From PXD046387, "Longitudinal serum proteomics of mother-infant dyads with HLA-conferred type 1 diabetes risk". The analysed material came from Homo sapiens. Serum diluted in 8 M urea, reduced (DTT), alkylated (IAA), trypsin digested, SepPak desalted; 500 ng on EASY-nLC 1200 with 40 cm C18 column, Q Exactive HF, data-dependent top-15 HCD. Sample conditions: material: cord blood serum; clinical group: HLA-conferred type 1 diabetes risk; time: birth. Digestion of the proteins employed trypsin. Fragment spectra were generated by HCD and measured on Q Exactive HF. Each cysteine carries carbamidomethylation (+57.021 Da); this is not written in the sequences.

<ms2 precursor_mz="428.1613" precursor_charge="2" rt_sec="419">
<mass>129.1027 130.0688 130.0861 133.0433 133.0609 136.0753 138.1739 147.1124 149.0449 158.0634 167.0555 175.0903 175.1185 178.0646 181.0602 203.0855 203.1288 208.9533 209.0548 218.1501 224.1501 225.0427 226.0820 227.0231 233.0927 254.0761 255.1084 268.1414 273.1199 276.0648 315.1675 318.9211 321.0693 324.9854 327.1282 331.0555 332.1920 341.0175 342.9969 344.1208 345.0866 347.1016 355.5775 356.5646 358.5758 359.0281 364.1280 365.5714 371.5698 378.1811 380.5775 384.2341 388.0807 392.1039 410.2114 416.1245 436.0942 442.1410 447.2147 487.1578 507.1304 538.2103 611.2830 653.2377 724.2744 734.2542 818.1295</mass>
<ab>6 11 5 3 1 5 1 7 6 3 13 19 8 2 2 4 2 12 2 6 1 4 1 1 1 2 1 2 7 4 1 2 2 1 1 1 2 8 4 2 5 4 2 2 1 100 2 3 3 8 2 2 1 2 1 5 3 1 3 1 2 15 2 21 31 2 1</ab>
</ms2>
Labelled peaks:
724.2744  y6+
653.2377  y5+
175.0903  a2+
538.2103  y4+
378.1811  y3+
147.1124  y1+
218.1501  y2+
129.1027  y1-H2O+
130.0861  y1-NH3+
203.0855  b2+
347.1016  int. ADC
436.0942  int. DCC
133.0433  immonium C(cam)
392.1039  int. CCA
507.1304  int. ADCC
Match: MADCCAK 0.99
Mods: only the fixed ones
Molecular formula: C31H54N10O12S3
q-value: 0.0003
Protein: Albumin (ALB, P02768)
Protein's organism: Homo sapiens
Measured neutral mass: 854.308 Da